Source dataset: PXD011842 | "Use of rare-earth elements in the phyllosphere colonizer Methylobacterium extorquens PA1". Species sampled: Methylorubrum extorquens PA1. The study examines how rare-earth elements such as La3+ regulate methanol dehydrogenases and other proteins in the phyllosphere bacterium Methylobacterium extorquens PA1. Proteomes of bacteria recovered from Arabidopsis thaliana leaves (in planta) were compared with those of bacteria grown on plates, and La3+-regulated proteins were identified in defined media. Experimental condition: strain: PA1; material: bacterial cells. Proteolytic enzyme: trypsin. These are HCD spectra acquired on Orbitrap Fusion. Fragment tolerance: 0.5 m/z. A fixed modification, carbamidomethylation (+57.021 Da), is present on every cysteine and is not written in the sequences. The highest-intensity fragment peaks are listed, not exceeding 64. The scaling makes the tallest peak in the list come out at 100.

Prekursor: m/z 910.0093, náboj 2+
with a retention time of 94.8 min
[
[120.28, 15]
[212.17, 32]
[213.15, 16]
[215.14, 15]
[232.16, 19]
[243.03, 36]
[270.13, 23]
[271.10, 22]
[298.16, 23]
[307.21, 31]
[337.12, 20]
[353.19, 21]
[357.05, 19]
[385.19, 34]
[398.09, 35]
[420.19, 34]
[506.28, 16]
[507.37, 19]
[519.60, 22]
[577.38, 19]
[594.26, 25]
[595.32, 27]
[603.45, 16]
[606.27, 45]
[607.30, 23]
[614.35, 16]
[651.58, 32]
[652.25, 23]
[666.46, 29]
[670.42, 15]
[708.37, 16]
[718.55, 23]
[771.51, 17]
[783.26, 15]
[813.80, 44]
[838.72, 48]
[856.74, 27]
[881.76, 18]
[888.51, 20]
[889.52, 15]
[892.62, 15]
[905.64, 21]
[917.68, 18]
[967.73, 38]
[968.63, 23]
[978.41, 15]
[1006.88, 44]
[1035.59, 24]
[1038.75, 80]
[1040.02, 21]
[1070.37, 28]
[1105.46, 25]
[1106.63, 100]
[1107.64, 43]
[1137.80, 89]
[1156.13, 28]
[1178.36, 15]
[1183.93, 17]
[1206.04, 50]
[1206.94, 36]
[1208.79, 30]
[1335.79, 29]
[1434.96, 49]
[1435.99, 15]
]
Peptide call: AAQNPEAVAEPVLALLGR
Match probability: 0.90
Calculated mass: 1817.9999 Da | Mass error: +2.3 ppm | Bonds covered: 7 of 17 | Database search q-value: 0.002 | Protein's organism: Methylorubrum extorquens | Measured neutral mass: 1818.004 Da | Stretches of unproven order: A1-N4, P5-E6, P11-L16, G17-R18
Ion assignments: 215.14 [y2-NH3] | 232.16 [y2] | 385.19 [b4] | 594.26 [b6-NH3] | 838.72 [y8] | 967.73 [y9] | 968.63 [y9 M+1] | 1038.75 [y10] | 1137.80 [y11] | 1208.79 [y12] | 1434.96 [y14] | 1435.99 [y14 M+1]